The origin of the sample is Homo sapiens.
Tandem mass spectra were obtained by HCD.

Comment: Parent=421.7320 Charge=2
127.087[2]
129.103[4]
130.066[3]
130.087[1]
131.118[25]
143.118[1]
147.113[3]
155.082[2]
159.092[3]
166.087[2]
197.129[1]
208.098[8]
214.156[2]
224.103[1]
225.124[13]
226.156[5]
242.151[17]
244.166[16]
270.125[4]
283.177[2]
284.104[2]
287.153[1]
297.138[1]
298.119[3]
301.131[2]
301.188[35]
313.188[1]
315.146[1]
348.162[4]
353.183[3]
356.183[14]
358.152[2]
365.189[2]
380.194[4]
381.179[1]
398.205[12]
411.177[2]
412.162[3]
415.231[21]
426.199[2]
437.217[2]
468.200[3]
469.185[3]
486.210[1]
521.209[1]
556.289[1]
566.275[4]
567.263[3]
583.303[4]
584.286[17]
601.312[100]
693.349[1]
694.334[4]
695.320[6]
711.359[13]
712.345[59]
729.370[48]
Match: IQWNGPK
Confidence: very strong
Mods: none; Chemical formula: C39H59N11O10; Monoisotopic mass: 841.4446 Da; Precursor mass error: +5.7 ppm; Share of listed intensity explained: 75%; From protein: Villin-like protein (VILL, O15195); Location: 173-179; Organism: Homo sapiens
Assigned peaks:
127.087[2] <internal GP-CO>
129.103[4] <y1-H2O>
130.066[3] <n/a>
130.087[1] <y1-NH3>
131.118[25] <n/a>
143.118[1] <n/a>
147.113[3] <y1>
155.082[2] <internal GP>
159.092[3] <immonium W>
166.087[2] <n/a>
197.129[1] <n/a>
208.098[8] <n/a>
214.156[2] <a2>
224.103[1] <n/a>
225.124[13] <b2-NH3>
226.156[5] <y2-H2O>
242.151[17] <b2>
244.166[16] <y2>
270.125[4] <n/a>
283.177[2] <y3-H2O>
284.104[2] <n/a>
287.153[1] <internal QW-CO>
297.138[1] <n/a>
298.119[3] <n/a>
301.131[2] <internal WN>
301.188[35] <y3>
313.188[1] <n/a>
315.146[1] <internal QW>
348.162[4] <n/a>
353.183[3] <n/a>
356.183[14] <n/a>
358.152[2] <internal WNG>
365.189[2] <y6++>
380.194[4] <n/a>
381.179[1] <n/a>
398.205[12] <y4-NH3>
411.177[2] <n/a>
412.162[3] <n/a>
415.231[21] <y4>
426.199[2] <n/a>
437.217[2] <n/a>
468.200[3] <n/a>
469.185[3] <n/a>
486.210[1] <internal QWNG>
521.209[1] <n/a>
556.289[1] <n/a>
566.275[4] <n/a>
567.263[3] <n/a>
583.303[4] <n/a>
584.286[17] <y5-NH3>
601.312[100] <y5>
693.349[1] <n/a>
694.334[4] <n/a>
695.320[6] <n/a>
711.359[13] <n/a>
712.345[59] <y6-NH3>
729.370[48] <y6>